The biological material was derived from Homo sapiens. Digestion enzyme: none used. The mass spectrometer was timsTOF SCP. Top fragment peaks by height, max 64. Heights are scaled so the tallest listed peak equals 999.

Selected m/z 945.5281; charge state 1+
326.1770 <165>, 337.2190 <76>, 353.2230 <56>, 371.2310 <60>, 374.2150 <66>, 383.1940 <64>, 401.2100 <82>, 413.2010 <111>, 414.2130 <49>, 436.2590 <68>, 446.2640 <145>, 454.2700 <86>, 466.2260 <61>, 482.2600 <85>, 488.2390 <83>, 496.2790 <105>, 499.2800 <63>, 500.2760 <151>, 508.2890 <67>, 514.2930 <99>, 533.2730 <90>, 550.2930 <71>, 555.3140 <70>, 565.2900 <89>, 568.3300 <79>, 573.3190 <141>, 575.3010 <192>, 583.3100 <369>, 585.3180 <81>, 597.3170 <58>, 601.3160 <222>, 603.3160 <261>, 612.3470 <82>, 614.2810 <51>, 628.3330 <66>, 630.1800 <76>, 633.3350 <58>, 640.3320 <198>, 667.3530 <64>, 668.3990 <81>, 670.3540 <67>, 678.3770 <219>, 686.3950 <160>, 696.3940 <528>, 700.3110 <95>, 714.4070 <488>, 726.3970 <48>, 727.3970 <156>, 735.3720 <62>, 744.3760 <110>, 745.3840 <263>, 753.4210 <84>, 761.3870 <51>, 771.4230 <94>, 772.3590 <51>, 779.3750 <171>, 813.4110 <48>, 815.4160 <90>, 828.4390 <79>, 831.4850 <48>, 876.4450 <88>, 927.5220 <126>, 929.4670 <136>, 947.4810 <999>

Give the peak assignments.
446.2640 y5; 575.3010 y6; 745.3840 y8; 371.2310 b4; 500.2760 b5; 601.3160 b6; 714.4070 b7; 771.4230 b8; 828.4390 b9; 670.3540 y7-H2O; 727.3970 y8-H2O; 482.2600 b5-H2O; 583.3100 b6-H2O; 696.3940 b7-H2O; 753.4210 b8-H2O; 573.3190 a6; 927.5220 prec-H2O

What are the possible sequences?
SLGIETLGGV
Certainty: 0.99

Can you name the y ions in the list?
y5, y6 and y8.

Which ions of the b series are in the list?
b4, b5, b6, b7, b8 and b9.

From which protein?
Stress-70 protein, mitochondrial (HSPA9, P38646), residues 444 to 453.

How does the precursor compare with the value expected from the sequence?
Referenced to the computed m/z of 945.5251, the error is +3.1 ppm.